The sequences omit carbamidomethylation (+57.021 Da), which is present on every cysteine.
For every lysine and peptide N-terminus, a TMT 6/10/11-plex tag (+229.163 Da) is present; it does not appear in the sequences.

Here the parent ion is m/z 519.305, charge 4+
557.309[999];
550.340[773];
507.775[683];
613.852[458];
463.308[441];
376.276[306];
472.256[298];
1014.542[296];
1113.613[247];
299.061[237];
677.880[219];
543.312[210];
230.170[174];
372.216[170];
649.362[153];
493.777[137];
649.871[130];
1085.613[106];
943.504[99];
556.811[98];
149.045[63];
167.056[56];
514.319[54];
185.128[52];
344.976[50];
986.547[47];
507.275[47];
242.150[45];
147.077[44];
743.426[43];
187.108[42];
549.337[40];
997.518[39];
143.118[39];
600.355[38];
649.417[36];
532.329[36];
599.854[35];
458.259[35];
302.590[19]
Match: LREDAEAVLAGAVSSK
How sure: 99%
Also possible: n/a
PTMs: only the fixed ones | From protein: Mitochondrial coenzyme A transporter SLC25A42 (Slc25a42, Q8R0Y8) | Residues: 12-27 | Neutral mass: 2073.191 Da
Fragment assignments: y(1)+ at 376.276, y(2)+ at 463.308, y(3)+ at 550.340, b(4)+ at 743.426, b(4)++ at 372.216, b(6)+ at 943.504, b(6)++ at 472.256, b(7)+ at 1014.542, b(7)++ at 507.775, b(8)+ at 1113.613, b(8)++ at 557.309, b(9)++ at 613.852, b(11)++ at 677.880, y(3)-H2O+ at 532.329, b(7)-NH3+ at 997.518, a(7)+ at 986.547, a(8)+ at 1085.613, int LA at 185.128, int VS at 187.108, int LAG at 242.150, cleaved tag at 230.170

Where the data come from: The sample derives from Mus musculus. Recorded for this sample: material: skeletal muscle. For digestion, trypsin was used. Note that the instrument was Q Exactive HF.